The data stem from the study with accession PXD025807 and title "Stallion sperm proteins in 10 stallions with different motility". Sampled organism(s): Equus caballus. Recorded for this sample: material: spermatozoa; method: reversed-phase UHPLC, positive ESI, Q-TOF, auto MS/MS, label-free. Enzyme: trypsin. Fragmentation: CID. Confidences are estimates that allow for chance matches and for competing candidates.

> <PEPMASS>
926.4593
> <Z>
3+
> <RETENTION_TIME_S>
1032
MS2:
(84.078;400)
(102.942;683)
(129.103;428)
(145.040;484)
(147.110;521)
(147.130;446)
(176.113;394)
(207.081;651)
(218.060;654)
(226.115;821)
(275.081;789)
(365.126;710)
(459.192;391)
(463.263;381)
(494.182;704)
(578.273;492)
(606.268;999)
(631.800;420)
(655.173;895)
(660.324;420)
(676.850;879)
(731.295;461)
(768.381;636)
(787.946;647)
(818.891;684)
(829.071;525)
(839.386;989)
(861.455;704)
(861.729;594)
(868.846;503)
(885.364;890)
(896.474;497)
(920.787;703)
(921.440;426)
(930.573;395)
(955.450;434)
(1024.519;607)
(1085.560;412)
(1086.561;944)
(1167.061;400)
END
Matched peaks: 147.110 [y1 +K], 839.386 [y7], 1024.519 [y9 +GK], 1086.561 [y20++], 218.060 [b2 +C[+57.0215]G], 365.126 [b3 +F], 606.268 [b6 +AGL], 129.103 [y1-H2O], 631.800 [b12-H2O++], 768.381 [b15-H2O++], 818.891 [b16-H2O++], 578.273 [a6], 920.787 [prec-NH3+++]
Best hit: C[+57.0215]GFAGLPKPTHNVSSTVGKPYMETAK [low, 60%]